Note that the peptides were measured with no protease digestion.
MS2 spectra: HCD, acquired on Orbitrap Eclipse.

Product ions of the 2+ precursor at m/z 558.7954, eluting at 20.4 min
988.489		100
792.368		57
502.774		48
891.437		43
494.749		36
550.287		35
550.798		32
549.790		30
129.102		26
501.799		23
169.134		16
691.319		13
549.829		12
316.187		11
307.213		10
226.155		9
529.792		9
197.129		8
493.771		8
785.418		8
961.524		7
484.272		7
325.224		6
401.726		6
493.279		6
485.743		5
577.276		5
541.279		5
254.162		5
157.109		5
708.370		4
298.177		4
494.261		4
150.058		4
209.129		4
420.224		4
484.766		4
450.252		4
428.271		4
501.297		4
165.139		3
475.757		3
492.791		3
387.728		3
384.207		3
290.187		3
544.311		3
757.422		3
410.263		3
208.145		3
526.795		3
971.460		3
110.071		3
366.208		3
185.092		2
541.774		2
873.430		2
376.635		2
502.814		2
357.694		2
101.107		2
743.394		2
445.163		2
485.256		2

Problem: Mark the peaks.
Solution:
y1 +M 150.058
y5 577.276
y6 +N 691.319
y7 +T 792.368
y8 +V 891.437
y9 +P 988.489
y9++ 494.749
b2 +KP 226.155
b3 +V 325.224
b9++ 484.272
y8-H2O 873.430
y9-NH3 971.460
y9-H2O++ 485.743
b2-H2O 208.145
b2-NH3 209.129
b3-H2O 307.213
b9-NH3++ 475.757
a1 101.107
precursor-H2O++ 549.790
precursor-NH3++ 550.287
internal-PV-CO 169.134
internal-PV 197.129
internal-PVT 298.177

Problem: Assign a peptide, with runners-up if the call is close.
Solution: KPVTNAREAM (secure)

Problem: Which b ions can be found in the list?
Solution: b2, b3 and b9.

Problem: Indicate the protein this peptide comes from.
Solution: Filamin-A (FLNA, P21333), residues 220 to 229.